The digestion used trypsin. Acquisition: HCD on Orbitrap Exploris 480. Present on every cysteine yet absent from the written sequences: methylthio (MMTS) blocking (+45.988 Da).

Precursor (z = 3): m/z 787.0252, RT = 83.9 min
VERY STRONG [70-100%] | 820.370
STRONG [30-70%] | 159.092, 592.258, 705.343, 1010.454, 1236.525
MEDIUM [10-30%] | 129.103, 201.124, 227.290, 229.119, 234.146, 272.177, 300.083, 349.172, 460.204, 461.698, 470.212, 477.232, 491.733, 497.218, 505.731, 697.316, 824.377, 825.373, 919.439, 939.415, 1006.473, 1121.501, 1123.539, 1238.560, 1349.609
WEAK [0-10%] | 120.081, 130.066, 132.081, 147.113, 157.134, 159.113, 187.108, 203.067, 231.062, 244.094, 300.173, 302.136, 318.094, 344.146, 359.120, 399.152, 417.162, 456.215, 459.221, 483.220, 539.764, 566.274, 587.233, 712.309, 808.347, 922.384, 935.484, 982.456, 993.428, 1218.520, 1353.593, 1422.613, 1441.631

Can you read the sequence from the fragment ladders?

The precursor appears at m/z 787.0252 with charge 3+; its neutral mass is 2358.054 Da.

y fragments, read from the C-terminus, starting with one water and one proton (19.018):
y1 147.113: +128.095 = K
y2 234.146: +87.033 = S
y3 349.172: +115.026 = D
y4 477.232: +128.060 = Q
y5 592.258: +115.026 = D
y6 705.343: +113.085 = L/I
y7 820.370: +115.027 = D
y8 919.439: +99.069 = V
y9 1006.473: +87.034 = S
y10 1121.501: +115.028 = D
y11 1236.525: +115.024 = D
y12 1349.609: +113.084 = L/I
Final y -> MH+: 1009.45 = a gap of unknown composition

Reading the b ions from the N-terminus, with a proton (1.007) as the start:
b2 300.173: +299.166 = a gap that could be L/I + W
b4 566.274: +266.101 = a gap that could be E + H
b5 697.316: +131.042 = M
b6 825.373: +128.057 = Q
b7 939.415: +114.042 = N
b8 1010.454: +71.039 = A
b9 1123.539: +113.085 = L/I
b10 1238.560: +115.021 = D
b11 1353.593: +115.033 = D

Combined: (299.166 Da)(266.101 Da)MQNALDDSVDLDQDSK. These steps give only the mass of each gap. Read L as L or I.

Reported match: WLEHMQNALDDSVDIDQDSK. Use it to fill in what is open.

299.166: WL, 299.163 by calculation
266.101: EH, 266.102 by calculation
The peptide's calculated mass is 2358.043 Da.

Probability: 99%
Ions assigned:
147.11  y1
234.15  y2
349.17  y3
477.23  y4
592.26  y5
705.34  y6
820.37  y7
919.44  y8
1006.47  y9
1121.50  y10
1236.53  y11
1349.61  y12
300.17  b2
566.27  b4
697.32  b5
825.37  b6
939.42  b7
470.21  b7 2+
1010.45  b8
505.73  b8 2+
1123.54  b9
1238.56  b10
1353.59  b11
129.10  y1-H2O
459.22  y4-H2O
460.20  y4-NH3
1218.52  y11-H2O
808.35  b6-NH3
922.38  b7-NH3
461.70  b7-NH3 2+
993.43  b8-NH3
497.22  b8-NH3 2+
1422.61  b12-H2O
712.31  b12-NH3 2+
272.18  a2
982.46  a8
159.11  int SV-CO
187.11  int SV
201.12  int LD-CO
203.07  int DS
229.12  int LD
231.06  int DD
244.09  int DQ
300.08  int DDS-H2O
302.14  int DSV
318.09  int DDS
344.15  int LDD
359.12  int DQD
417.16  int DDSV
159.09  immonium W